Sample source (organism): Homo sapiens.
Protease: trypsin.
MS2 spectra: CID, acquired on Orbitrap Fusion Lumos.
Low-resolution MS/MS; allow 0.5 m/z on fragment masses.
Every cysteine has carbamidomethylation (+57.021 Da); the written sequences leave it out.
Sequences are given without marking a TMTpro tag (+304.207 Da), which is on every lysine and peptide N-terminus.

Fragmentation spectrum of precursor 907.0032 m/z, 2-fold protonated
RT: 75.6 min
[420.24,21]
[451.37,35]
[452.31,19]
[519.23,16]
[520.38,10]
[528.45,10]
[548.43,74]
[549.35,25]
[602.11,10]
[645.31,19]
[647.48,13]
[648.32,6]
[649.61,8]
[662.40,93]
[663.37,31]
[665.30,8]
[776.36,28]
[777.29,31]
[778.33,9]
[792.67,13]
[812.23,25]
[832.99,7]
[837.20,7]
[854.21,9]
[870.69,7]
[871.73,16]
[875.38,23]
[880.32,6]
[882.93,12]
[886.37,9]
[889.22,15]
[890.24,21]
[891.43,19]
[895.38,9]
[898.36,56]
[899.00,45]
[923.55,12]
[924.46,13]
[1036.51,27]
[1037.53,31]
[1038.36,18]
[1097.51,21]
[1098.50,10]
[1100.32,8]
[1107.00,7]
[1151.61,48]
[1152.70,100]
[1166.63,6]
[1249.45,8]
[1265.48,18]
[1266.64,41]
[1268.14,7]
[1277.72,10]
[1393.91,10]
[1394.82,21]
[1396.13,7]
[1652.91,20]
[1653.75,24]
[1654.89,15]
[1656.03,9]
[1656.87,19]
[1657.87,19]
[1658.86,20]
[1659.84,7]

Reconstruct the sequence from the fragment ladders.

The neutral mass is 1811.992 Da for the 2+ precursor at m/z 907.0032.

y series, C-terminal residue first, counted from water plus a proton (19.018):
y1 451.37: +432.35 = K(+304.21)
y2 548.43: +97.06 = P
y3 662.40: +113.97 = N
y4 777.29: +114.89 = D
y6 1037.53: +260.24 = a gap, perhaps E + M, or F + L/I, or L/I + M(+15.99), or P + Y
y7 1166.63: +129.10 = E
The whole peptide (MH+) lies 646.37 above the last y ion, matching a gap, perhaps R + W, after taking off the terminal +304.21

Start at 1.007 (a proton) and follow the b series from the N-terminus:
b1 420.24: +419.23 = D with the terminal +304.21
b3 647.48: +227.24 = a gap, perhaps A + R, or L/I + N, or Q + V
b4 776.36: +128.88 = E
b5 923.55: +147.19 = F
b6 1036.51: +112.96 = L/I
b7 1151.61: +115.10 = D
b8 1265.48: +113.87 = N
Going from the last b ion to the whole peptide (MH+ minus water): 529.51 = a gap, perhaps K(+304.21) + P

These steps get as far as D(227.24 Da)EFLDNPK, leaving the gaps open. Leu and Ile weigh the same, so both are written L.

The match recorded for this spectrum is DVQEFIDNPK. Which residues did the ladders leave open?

227.24 Da is VQ, whose residues add up to 227.127.
Peptide mass: 1811.991 Da (calculated).

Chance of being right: 0.99
Annotated peaks: 451.37 [y1]; 548.43 [y2]; 662.40 [y3]; 777.29 [y4]; 1037.53 [y6]; 1166.63 [y7]; 420.24 [b1]; 647.48 [b3]; 776.36 [b4]; 923.55 [b5]; 1036.51 [b6]; 1151.61 [b7]; 1265.48 [b8]; 645.31 [y3-NH3]; 1277.72 [y8-NH3]; 519.23 [b2 or y6^2+]; 898.36 [precursor-H2O^2+]; 549.35 [y2 13C]; 648.32 [b3 13C]; 663.37 [y3 13C]; 778.33 [y4 13C]; 1038.36 [y6 13C]